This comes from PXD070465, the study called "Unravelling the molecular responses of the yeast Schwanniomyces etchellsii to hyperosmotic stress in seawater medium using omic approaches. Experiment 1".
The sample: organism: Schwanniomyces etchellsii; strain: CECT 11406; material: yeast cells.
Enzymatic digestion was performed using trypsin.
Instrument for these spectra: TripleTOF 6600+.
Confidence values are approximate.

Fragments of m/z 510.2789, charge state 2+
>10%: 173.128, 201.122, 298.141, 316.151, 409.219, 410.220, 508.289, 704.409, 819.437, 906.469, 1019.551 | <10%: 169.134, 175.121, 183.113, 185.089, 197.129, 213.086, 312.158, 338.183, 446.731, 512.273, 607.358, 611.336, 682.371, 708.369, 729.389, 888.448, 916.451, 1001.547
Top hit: ISDPVVAYR (0.99)
Mods: none
Molecular formula: C46H74N12O14
Calculated monoisotopic mass: 1018.5447 Da
Precursor error: -1.5 ppm
Matched intensity: 96%
Bond coverage: 8 of 8
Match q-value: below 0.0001
Measured neutral mass: 1018.543 Da
Order not shown by the fragments: none
Annotated peaks: 704.409 y6; 906.469 y8; 819.437 y7; 201.122 b2; 508.289 y4; 1019.551 precursor; 298.141 b3-H2O; 410.220 y7^2+; 316.151 b3; 173.128 a2; 409.219 y3; 607.358 y5; 888.448 y8-H2O; 338.183 y2; 611.336 b6; 312.158 DPV internal; 512.273 b5; 169.134 PV-CO internal; 197.129 PV internal; 183.113 b2-H2O; 175.121 y1; 213.086 DP internal; 682.371 b7